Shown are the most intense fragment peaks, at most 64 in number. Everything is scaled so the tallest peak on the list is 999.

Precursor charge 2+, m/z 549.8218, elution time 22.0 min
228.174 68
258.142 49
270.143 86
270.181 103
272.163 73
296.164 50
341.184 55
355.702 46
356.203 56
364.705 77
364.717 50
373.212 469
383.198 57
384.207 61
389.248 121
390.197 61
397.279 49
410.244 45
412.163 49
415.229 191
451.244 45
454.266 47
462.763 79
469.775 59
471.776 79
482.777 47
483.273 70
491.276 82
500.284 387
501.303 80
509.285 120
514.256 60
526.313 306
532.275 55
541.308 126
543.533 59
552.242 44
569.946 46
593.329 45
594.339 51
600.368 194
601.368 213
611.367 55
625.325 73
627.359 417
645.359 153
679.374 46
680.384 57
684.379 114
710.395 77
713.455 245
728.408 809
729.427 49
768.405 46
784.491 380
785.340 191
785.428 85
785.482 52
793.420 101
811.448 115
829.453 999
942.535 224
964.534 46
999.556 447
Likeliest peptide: VGLTTTHTLR - 0.99
Mods: none
Formula: C47H83N15O15
Monoisotopic mass: 1097.6193 Da
Mass error: +8.9 ppm
Matched intensity: 62%
Protein match: EPM2A-interacting protein 1 (EPM2AIP1, Q7L775)
Residues: 242-251
Taxon: Homo sapiens
Measured neutral mass: 1097.629 Da
Termini: one end was not made by the enzyme
Residues the ladder does not order: T8-L9
Peak annotations:
228.174 68 ?
258.142 49 ?
270.143 86 ?
270.181 103 b3
272.163 73 internal GLT
296.164 50 ?
341.184 55 ?
355.702 46 b7^2+
356.203 56 ?
364.705 77 y6^2+
364.717 50 ?
373.212 469 internal GLTT
383.198 57 ?
384.207 61 ?
389.248 121 y3
390.197 61 ?
397.279 49 ?
410.244 45 ?
412.163 49 ?
415.229 191 y7^2+
451.244 45 ?
454.266 47 b5-H2O
462.763 79 b9^2+
469.775 59 ?
471.776 79 y8^2+
482.777 47 ?
483.273 70 ?
491.276 82 y9-H2O^2+
500.284 387 y9^2+
501.303 80 ?
509.285 120 y4-NH3
514.256 60 ?
526.313 306 y4
532.275 55 ?
541.308 126 precursor-NH3^2+
543.533 59 ?
552.242 44 ?
569.946 46 ?
593.329 45 ?
594.339 51 ?
600.368 194 ?
601.368 213 ?
611.367 55 ?
625.325 73 ?
627.359 417 y5
645.359 153 ?
679.374 46 ?
680.384 57 ?
684.379 114 ?
710.395 77 b7
713.455 245 ?
728.408 809 y6
729.427 49 ?
768.405 46 ?
784.491 380 ?
785.340 191 ?
785.428 85 ?
785.482 52 ?
793.420 101 b8-H2O
811.448 115 y7-H2O
829.453 999 y7
942.535 224 y8
964.534 46 ?
999.556 447 y9

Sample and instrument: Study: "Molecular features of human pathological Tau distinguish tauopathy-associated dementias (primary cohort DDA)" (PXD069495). Sample from Homo sapiens. Recorded for this sample: material: cerebral cortex; clinical group: chronic traumatic encephalopathy; extract: sarkosyl-insoluble fraction. Digestion enzyme: trypsin. Measured on timsTOF Pro.